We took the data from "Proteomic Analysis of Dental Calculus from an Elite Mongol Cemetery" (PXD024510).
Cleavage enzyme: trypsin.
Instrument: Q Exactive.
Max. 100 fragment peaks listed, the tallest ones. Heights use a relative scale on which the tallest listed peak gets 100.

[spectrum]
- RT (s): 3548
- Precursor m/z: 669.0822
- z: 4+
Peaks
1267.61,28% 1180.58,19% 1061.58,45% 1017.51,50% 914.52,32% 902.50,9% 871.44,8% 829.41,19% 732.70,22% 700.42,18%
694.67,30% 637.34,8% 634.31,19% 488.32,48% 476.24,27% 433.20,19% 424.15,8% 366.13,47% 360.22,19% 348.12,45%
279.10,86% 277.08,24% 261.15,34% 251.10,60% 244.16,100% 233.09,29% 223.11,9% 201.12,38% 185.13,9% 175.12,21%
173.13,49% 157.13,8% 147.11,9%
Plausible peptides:
- YDSILGRFPEEVSYDDDAIKVGGK (90%)
Chemical formula: C119H181N29O41; Calculated monoisotopic mass: 2672.2970 Da; Observed mass: 2672.300 Da; Residues whose order the peaks leave open: Y1-D2, G6-V12, D16-I19
Annotated peaks: 147.11 [y1] | 261.15 [y3] | 360.22 [y4] | 488.32 [y5] | 902.50 [y9] | 1017.51 [y10] | 1180.58 [y11] | 1267.61 [y12] | 634.31 [y12(2+)] | 694.67 [y19(3+)] | 279.10 [b2] | 366.13 [b3] | 348.12 [b3-H2O] | 251.10 [a2] | 157.13 [int(AI-CO)] | 173.13 [int(SI-CO)] | 185.13 [int(AI)] | 201.12 [int(SI)]